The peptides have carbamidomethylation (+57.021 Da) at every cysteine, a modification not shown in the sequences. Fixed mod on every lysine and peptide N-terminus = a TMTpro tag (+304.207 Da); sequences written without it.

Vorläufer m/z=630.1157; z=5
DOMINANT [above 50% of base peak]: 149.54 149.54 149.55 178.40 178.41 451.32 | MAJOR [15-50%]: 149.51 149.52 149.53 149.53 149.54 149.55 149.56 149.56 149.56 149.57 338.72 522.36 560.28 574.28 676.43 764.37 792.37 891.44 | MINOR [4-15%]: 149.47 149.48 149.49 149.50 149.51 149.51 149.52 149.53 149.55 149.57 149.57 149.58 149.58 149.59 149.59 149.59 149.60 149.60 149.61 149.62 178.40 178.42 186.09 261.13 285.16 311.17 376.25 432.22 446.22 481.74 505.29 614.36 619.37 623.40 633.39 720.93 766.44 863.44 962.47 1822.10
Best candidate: AEGS[Formyl]DVANAVLDGADCIM[Oxidation]LSGETAK
ID confidence: very low
Competing matches: -
Assignments: 376.25 b1+; 451.32 y1+; 505.29 b2+; 522.36 y2+; 623.40 y3+; 764.37 y11-NH3++; 792.37 b5+; 863.44 a6+; 891.44 b6+; 962.47 b7+

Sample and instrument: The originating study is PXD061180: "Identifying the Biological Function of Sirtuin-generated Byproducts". The origin of the sample is Homo sapiens. Recorded for this sample: strain: HCT116; material: cell lysate; extract: soluble fraction after 48-58 °C heat gradient; multiplexed treatments: water control, O-acetyl-ADP-ribose, ADP-ribose, nicotinamide, NAD, AMP (1 mM each). The protein sample was treated with trypsin for digestion. The instrument was Orbitrap Fusion Lumos, and the fragmentation method was HCD.